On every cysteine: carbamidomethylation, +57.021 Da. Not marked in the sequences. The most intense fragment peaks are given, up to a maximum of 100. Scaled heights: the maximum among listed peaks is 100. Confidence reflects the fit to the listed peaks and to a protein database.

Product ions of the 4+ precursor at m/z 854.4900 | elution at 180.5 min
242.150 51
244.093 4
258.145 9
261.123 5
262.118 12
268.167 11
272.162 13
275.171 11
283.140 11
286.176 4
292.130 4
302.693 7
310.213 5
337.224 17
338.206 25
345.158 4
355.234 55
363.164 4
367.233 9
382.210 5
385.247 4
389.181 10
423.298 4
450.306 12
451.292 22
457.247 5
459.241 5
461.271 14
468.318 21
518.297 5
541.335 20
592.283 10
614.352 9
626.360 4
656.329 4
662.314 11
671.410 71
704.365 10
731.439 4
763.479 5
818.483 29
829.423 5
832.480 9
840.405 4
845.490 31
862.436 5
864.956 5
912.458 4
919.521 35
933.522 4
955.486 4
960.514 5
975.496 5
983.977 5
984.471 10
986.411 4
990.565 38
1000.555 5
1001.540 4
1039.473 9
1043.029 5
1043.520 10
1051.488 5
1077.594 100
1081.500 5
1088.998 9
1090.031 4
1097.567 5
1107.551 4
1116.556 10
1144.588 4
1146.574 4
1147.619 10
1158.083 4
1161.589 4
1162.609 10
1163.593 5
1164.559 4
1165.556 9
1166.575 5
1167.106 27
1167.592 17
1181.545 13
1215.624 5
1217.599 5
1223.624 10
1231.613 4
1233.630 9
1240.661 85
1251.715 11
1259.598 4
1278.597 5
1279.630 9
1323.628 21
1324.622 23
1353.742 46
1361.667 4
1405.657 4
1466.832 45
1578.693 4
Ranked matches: {"(ac)-QIMEDIILTLPKNRQILLYSATFPLSVQK": "high, 90%"}
Explained intensity: 50%; Bonds covered: 10 of 28; From protein: Probable ATP-dependent RNA helicase DDX6 (DDX6, P26196); Protein's organism: Homo sapiens
Peak identities:
242.150 → internal QI
258.145 → y2-NH3
275.171 → y2
355.234 → internal QIL
461.271 → y4
468.318 → internal QILL
671.410 → y6
818.483 → y7
845.490 → y15-H2O++
919.521 → y8
990.565 → y9
1077.594 → y10
1223.624 → y11-NH3
1240.661 → y11
1353.742 → y12
1466.832 → y13

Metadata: The origin of the sample is Homo sapiens. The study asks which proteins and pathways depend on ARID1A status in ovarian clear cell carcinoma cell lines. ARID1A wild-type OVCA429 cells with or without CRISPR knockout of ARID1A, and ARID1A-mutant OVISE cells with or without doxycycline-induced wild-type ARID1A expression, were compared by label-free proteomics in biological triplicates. Sample details: strain: OVISE; material: cultured cells; genotype: ARID1A mutant with tet-inducible wild-type ARID1A; treatment: doxycycline (ARID1A induction); dose: 1 µg/ml; time: 96 h; medium: RPMI 1640 with 10% fetal calf serum. Fragment ions were generated by HCD.